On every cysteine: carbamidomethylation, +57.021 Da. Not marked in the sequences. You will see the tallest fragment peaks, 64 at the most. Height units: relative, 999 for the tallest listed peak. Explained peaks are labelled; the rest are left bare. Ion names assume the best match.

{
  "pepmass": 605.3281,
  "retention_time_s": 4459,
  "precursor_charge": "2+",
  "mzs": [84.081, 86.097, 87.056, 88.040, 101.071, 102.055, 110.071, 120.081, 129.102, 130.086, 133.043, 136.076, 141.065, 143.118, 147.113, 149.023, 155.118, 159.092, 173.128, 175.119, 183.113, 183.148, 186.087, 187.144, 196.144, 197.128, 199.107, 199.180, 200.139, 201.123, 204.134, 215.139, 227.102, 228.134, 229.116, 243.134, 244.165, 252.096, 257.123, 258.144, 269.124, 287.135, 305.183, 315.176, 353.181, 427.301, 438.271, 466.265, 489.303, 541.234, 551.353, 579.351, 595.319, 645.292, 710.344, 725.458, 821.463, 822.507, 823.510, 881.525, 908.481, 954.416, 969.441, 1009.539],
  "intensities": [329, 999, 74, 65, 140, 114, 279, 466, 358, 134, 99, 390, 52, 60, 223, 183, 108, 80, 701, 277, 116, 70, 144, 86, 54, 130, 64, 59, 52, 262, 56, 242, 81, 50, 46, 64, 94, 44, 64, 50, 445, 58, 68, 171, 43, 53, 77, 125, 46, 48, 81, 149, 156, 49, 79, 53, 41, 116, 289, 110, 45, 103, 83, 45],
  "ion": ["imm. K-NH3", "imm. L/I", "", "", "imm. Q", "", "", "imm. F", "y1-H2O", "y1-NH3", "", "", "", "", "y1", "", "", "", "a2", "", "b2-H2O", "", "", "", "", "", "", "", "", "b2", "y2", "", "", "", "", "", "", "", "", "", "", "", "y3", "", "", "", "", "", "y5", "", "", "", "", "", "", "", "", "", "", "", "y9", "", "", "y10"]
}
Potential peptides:
  TVTSGFQALTGK, probability 99%
Modifications: none
Calculated mass: 1208.6401 Da
Intensity explained: 42%
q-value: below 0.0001
Source protein: Eukaryotic translation initiation factor 2 subunit 2 (C4QPK4)
Residues: 261-272
Precursor neutral mass: 1208.642 Da
Residues the ladder does not order: T1-V2, S4-Q7, A8-L9

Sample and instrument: The material is from Schistosoma mansoni. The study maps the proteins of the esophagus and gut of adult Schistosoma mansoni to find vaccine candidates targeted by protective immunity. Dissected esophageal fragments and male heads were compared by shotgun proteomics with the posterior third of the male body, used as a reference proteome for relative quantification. Experimental condition: material: male posterior third (back end); time: adult, 45 days after mouse infection; sex: male. enzyme=trypsin.